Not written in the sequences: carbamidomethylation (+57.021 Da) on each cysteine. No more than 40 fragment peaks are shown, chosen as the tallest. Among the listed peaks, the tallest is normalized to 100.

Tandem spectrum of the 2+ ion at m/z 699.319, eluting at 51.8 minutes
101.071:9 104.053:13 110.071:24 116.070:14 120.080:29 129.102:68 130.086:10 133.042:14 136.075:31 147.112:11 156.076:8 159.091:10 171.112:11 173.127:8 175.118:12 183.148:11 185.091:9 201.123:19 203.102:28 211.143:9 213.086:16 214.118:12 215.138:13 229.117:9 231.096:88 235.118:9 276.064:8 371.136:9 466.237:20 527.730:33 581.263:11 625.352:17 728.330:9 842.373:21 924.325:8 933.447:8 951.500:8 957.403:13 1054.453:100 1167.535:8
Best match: TELPDNFDFSGR (prob. 99%)
Intensity explained: 53%; Bonds covered: 8 of 11; Source protein: Uncharacterized protein LOC116297746 (LOC116297746, A0A6P8I265); Neutral mass: 1396.623 Da
Annotation: 120.080 [imm F]; 175.118 [y1+]; 183.148 [internal LP-CO]; 203.102 [a2+]; 211.143 [internal LP]; 213.086 [b2-H2O+]; 231.096 [b2+]; 466.237 [y4+]; 527.730 [y9++]; 581.263 [y5+]; 728.330 [y6+]; 842.373 [y7+]; 957.403 [y8+]; 1054.453 [y9+]; 1167.535 [y10+]

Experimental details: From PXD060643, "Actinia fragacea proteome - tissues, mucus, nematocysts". Sampled organism(s): Actinia fragacea. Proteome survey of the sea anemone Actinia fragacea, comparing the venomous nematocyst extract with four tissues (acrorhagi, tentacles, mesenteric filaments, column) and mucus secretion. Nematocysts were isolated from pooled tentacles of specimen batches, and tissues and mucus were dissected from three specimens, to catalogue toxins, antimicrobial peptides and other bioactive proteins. Sample details: extract: SDT buffer protein extract, trypsin digest. Proteins were subjected to digestion with trypsin. Setup: Q Exactive HF, HCD.